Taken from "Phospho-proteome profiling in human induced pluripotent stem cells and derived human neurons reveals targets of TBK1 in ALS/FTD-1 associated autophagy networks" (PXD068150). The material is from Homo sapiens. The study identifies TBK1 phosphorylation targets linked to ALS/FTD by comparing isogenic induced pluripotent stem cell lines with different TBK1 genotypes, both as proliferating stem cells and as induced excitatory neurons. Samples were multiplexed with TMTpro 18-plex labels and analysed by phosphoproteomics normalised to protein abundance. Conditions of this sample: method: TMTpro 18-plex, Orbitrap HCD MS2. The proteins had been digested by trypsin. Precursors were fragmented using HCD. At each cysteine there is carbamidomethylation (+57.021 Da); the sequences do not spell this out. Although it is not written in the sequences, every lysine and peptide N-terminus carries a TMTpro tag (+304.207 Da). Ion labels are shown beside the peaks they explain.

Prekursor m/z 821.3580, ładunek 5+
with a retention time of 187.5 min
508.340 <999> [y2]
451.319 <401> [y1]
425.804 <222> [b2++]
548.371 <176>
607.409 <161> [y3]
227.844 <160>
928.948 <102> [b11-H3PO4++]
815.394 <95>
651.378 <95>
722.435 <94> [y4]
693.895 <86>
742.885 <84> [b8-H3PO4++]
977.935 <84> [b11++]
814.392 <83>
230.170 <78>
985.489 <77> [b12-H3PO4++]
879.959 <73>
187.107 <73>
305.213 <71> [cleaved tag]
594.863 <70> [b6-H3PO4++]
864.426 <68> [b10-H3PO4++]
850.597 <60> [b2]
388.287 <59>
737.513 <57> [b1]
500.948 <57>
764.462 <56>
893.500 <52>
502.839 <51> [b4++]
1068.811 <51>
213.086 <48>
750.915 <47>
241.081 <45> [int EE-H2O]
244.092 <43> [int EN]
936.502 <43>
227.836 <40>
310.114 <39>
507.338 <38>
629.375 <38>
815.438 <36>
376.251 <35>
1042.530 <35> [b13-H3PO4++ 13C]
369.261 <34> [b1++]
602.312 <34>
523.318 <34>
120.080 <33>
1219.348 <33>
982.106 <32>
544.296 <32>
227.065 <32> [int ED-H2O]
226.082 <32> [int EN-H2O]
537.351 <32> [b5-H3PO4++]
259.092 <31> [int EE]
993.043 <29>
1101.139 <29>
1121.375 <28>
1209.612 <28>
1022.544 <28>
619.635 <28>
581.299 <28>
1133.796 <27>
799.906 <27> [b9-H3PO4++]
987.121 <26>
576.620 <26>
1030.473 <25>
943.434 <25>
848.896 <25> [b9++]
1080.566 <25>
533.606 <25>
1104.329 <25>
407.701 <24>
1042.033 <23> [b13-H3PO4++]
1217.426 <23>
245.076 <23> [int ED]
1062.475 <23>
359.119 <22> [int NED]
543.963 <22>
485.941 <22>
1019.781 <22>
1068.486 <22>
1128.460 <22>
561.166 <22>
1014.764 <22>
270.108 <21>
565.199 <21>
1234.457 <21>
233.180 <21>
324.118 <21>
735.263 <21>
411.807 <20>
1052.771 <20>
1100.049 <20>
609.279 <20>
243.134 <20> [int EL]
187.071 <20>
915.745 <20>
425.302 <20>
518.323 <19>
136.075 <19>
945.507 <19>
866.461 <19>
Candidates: {"KLPGS[Phospho]DS[Phospho]ENEELLNGHAS[Phospho]DS[Phospho]ENEDVGK": "98%"}
Elemental formula: C140[13C]21H263N37[15N]6O72P4
Calculated monoisotopic mass: 4101.7717 Da
Mass error: -4.4 ppm
Cleavages seen: 9 of 26
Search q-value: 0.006
From protein: Protein IWS1 homolog (IWS1, Q96ST2)
Protein positions: 127-153
Species: Homo sapiens